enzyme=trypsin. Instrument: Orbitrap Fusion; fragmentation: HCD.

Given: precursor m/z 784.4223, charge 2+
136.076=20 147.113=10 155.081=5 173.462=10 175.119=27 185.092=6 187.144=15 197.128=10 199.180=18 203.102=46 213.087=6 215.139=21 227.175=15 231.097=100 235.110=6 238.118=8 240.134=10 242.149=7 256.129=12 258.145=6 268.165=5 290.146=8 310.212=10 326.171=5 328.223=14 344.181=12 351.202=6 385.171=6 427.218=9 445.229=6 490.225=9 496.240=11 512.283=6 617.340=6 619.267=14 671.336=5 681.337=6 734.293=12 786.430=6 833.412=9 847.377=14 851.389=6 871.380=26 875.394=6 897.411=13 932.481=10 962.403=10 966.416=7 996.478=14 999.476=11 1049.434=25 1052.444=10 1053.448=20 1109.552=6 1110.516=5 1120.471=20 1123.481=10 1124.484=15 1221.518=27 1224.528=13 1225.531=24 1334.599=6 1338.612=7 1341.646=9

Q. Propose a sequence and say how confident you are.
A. ILTLQKPYDGYEK
ID confidence: 0.99

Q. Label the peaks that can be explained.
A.
m/z 136.08: imm Y
m/z 147.11: y1
m/z 199.18: a2
m/z 227.18: b2
m/z 258.15: y2-18
m/z 310.21: b3-18
m/z 328.22: b3
m/z 496.24: y4
m/z 671.34: y11^2
m/z 871.38: y7
m/z 999.48: y8
m/z 1110.52: y9-17

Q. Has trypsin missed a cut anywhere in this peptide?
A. No missed sites.